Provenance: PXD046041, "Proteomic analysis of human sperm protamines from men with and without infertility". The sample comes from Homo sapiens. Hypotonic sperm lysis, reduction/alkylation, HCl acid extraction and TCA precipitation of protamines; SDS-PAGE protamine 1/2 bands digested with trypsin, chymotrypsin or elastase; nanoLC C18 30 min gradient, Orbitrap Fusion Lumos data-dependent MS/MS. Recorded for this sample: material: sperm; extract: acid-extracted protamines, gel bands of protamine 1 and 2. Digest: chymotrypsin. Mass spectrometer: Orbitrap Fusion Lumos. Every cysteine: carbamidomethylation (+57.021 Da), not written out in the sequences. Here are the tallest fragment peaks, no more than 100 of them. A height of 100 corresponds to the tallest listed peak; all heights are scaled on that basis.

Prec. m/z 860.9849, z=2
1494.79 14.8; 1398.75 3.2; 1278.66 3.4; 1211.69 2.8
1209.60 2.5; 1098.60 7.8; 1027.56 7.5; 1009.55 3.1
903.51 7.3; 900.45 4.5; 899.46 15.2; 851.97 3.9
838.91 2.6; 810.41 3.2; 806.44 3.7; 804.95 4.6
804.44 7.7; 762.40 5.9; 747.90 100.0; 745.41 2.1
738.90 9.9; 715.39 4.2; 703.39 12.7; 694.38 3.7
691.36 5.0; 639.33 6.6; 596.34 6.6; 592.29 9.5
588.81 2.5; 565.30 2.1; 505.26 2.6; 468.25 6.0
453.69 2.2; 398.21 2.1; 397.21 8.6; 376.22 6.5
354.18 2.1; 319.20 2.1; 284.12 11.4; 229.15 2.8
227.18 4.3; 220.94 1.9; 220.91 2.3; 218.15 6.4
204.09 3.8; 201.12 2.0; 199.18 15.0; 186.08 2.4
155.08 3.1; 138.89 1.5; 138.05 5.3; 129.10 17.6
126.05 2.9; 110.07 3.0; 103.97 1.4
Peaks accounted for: immonium H (110.07), int PG (155.08), a2 (199.18), y2-NH3 (201.12), y2 (218.15), b2 (227.18), int PGE (284.12), y3 (319.20), y4 (376.22), int PGELA (468.25), y5 (505.26), y6 (592.29), int PGELAK (596.34), y7 (691.36), y15-H2O++ (738.90), y15++ (747.90), y8 (762.40), y16++ (804.44), p-H2O++ (851.97), y9 (899.46), y10-H2O (1009.55), y10 (1027.56), y11 (1098.60), y12 (1211.69), y15 (1494.79)
Sequence: LLPGELAKHAVSEGTKA (99%)
Calculated monoisotopic mass: 1719.9519 Da
Mass error: +1.9 ppm
Share of listed intensity explained: 68%
Backbone bonds with an ion: 13 of 16
Measured neutral mass: 1719.955 Da
Cleavage: one end was not made by the enzyme
Stretches of unproven order: P3-E5, K16-A17